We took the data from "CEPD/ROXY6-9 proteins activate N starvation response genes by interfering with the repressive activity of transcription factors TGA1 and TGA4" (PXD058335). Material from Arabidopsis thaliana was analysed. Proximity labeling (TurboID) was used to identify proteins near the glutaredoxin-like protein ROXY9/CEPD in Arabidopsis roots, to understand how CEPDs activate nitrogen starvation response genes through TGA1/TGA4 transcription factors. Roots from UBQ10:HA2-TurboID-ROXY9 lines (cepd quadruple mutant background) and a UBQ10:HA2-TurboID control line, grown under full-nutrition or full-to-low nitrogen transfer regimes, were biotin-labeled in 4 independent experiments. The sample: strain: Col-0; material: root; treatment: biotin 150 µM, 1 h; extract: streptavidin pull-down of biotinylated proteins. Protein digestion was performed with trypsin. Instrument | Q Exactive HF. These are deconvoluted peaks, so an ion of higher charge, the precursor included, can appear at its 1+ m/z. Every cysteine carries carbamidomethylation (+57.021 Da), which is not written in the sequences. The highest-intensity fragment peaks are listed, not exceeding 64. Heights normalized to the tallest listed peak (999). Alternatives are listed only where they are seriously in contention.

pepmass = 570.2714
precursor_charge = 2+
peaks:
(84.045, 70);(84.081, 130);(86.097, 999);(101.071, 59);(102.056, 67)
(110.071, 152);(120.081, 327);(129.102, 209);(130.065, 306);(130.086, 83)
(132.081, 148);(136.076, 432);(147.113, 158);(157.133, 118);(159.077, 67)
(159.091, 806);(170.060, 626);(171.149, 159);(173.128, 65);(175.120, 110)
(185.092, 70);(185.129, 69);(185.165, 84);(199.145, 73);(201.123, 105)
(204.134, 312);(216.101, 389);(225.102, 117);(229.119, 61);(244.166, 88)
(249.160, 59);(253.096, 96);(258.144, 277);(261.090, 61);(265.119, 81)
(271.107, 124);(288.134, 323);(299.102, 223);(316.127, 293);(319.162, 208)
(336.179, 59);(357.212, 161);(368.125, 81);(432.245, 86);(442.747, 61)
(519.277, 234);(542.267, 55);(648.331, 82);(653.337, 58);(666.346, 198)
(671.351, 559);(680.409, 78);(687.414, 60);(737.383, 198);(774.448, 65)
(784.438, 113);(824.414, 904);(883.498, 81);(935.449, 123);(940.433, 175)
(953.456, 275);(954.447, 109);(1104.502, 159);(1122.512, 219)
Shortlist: {"WESAFSLDGK": "99%"}
Theoretical neutral mass: 1138.5295 Da
Explained intensity: 51%
Order not fixed by the main ion series: none
Fragment annotation:
147.113 → y1 +K
204.134 → y2 +G
319.162 → y3 +D
432.245 → y4 +L
519.277 → y5 +S
666.346 → y6 +F
737.383 → y7 +A
824.414 → y8 +S
953.456 → y9 +E
316.127 → b2 +WE
129.102 → y1-H2O
130.086 → y1-NH3
648.331 → y6-H2O
935.449 → y9-H2O
288.134 → a2
159.077 → internal-SA
173.128 → internal-SL-CO
201.123 → internal-SL
229.119 → internal-LD
84.045 → E-H2O immonium
84.081 → K-NH3 immonium
86.097 → L/I immonium
102.056 → E immonium
120.081 → F immonium
159.091 → W immonium